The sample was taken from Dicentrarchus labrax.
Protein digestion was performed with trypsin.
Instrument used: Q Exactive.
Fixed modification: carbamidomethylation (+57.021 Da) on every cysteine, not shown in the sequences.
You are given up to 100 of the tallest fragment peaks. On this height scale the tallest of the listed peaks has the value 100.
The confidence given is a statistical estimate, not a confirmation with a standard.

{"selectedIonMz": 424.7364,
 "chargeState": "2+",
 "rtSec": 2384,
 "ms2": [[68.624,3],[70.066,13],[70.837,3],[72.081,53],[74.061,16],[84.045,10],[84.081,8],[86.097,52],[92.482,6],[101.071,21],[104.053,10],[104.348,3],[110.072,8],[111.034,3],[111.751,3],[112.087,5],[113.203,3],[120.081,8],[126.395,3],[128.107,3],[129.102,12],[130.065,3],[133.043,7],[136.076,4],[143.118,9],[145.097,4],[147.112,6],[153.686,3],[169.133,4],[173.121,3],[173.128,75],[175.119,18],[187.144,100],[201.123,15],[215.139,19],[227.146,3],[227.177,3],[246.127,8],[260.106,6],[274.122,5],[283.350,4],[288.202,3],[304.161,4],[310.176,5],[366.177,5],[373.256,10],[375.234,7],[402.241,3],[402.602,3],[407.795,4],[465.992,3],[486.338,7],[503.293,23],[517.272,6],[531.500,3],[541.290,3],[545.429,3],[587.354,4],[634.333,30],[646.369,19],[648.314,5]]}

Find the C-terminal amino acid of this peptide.
The residue is arginine (R).

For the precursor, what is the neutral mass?
From (m/z − 1.00728) × 2 we get 847.458 Da.

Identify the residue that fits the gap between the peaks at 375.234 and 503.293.
It works out to 128.059, which fits glutamine (Q) (residue mass 128.059).

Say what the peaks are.
175.119 = y1; 288.202 = y2; 375.234 = y3; 503.293 = y4; 634.333 = y5; 215.139 = b2; 74.061 = a1; 187.144 = a2; 173.128 = internal SI-CO; 201.123 = internal SI; 260.106 = internal MQ; 84.045 = Imm-Q-NH3; 86.097 = Imm-L/I; 101.071 = Imm-Q; 104.053 = Imm-M; 112.087 = Imm-R-NH3

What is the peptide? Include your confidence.
TLMQSIR
Probability correct: 0.95
Other possibilities: none close

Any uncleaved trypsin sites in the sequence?
Zero missed sites.

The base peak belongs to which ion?
m/z: 187.144 | Ion: a2 | Description: the first 2 residues (TL), charge 1+, minus CO